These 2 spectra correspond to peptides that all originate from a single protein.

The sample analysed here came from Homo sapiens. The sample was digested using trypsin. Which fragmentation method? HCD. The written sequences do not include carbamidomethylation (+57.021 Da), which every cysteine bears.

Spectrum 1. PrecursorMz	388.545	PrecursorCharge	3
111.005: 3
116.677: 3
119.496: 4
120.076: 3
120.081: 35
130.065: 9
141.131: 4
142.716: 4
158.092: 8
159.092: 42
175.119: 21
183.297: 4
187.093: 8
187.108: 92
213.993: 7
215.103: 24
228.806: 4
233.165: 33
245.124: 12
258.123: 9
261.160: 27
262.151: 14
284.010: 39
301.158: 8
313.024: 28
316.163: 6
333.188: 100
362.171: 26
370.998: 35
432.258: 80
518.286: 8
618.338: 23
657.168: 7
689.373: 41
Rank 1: DVFLAWVASR (very high)
Matched peaks: 175.119 y1; 262.151 y2; 333.188 y3; 432.258 y4; 618.338 y5; 689.373 y6; 215.103 b2; 362.171 b3; 158.092 y1-NH3; 245.124 y2-NH3; 316.163 y3-NH3; 301.158 y5-NH3²⁺; 187.108 a2; 233.165 internal FL-CO; 258.123 internal AW; 261.160 internal FL; 120.081 F immonium; 159.092 W immonium

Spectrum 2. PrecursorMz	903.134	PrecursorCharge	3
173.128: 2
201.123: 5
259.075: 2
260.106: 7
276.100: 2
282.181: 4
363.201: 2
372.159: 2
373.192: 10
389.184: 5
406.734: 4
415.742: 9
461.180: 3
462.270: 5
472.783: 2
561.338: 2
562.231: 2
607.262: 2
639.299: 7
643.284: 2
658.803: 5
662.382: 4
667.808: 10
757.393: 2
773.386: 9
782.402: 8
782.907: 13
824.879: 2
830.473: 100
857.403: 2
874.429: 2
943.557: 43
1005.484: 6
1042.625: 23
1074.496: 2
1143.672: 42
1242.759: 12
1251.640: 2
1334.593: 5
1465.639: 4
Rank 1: QM(ox)LPSSITMSQGGMVTVIPATVVTSR (very high)
Matched peaks: 363.201 y3; 462.270 y4; 561.338 y5; 662.382 y6; 830.473 y8; 415.742 y8²⁺; 943.557 y9; 1042.625 y10; 1143.672 y11; 1242.759 y12; 276.100 b2; 389.184 b3; 773.386 b7; 874.429 b8; 1005.484 b9; 1334.593 b13; 1465.639 b14; 406.734 y8-H2O²⁺; 259.075 b2-NH3; 372.159 b3-NH3; 643.284 b6-NH3; 857.403 b8-NH3; 1074.496 b10-H2O; 173.128 internal SI-CO; 201.123 internal SI; 282.181 internal IPA

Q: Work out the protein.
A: TOX high mobility group box family member 4 (TOX4, O94842).

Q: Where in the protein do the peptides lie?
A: QMLPSSITMSQGGMVTVIPATVVTSR (373-398), DVFLAWVASR (603-612).

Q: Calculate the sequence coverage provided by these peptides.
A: 36 of the 621 residues, or 6%.